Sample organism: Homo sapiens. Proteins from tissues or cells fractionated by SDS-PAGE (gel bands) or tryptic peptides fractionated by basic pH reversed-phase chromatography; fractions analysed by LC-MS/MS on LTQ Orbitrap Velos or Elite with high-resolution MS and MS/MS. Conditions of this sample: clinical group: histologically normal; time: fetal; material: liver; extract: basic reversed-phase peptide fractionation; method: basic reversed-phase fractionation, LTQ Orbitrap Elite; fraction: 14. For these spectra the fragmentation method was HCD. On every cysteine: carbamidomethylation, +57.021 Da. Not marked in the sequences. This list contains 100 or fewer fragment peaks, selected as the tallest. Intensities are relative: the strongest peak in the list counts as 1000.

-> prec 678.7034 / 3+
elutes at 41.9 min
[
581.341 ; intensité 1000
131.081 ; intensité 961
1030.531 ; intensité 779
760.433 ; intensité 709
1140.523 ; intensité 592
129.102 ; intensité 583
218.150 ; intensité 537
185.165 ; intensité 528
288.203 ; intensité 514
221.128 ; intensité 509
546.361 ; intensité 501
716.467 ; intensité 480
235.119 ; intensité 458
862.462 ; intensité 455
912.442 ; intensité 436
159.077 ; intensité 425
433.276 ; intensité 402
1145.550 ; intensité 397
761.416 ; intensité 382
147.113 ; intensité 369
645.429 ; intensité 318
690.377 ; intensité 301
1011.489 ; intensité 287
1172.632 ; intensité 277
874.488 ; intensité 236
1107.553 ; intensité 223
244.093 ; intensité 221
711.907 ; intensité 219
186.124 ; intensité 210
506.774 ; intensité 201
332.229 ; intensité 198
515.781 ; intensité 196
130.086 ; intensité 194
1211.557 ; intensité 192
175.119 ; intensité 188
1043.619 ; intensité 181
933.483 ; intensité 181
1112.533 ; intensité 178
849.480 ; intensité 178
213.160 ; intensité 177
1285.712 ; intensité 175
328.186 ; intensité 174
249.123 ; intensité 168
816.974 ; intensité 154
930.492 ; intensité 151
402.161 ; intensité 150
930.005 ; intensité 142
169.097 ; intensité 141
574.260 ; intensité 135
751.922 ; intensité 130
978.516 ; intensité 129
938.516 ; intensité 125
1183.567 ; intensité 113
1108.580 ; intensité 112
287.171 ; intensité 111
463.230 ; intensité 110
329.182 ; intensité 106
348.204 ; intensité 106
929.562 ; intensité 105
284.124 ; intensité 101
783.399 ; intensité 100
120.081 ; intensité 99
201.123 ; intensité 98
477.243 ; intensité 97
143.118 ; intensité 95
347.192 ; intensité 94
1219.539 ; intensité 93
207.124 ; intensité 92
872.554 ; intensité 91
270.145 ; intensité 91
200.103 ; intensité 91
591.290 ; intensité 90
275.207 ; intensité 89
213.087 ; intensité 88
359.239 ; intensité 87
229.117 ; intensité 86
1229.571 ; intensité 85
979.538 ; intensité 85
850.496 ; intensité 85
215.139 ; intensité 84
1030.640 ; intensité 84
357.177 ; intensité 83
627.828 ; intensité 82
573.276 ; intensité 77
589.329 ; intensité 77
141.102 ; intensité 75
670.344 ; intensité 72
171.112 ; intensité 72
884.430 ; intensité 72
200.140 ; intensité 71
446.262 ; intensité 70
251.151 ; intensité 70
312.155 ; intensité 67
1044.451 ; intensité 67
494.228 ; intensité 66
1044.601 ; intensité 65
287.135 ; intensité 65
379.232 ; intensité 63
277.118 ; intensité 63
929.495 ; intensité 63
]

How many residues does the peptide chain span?
Peptide length = 20 residues.

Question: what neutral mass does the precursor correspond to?
2033.088 Da [(m/z − 1.00728) × 3].

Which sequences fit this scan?
SAQDLPHIENGGVAVLTGKK
Reliability: 99%

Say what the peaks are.
a2 at 131.081, y15++ at 760.433, y1-H2O at 129.102, y5 at 546.361, y7 at 716.467, b2 at 159.077, y4 at 433.276, y1 at 147.113, y6 at 645.429, y17++ at 874.488, y14++ at 711.907, y3 at 332.229, y1-NH3 at 130.086, y11 at 1043.619, y16++ at 816.974, b4 at 402.161, y18-NH3++ at 930.005, y15-NH3++ at 751.922, y18++ at 938.516, int(TGK) at 287.171, int(DLPH) at 463.230, int(LPH) at 348.204, int(PHIE) at 477.243, y9 at 872.554, int(PHIEN) at 591.290, y2 at 275.207, int(QDL) at 357.177, b3 at 287.135

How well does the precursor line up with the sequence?
theoretical_mz=678.7041; error=-1.1 ppm.

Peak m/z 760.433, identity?
For m/z 760.433, the assignment is y15++: the last 15 residues (PHIENGGVAVLTGKK), charge 2+.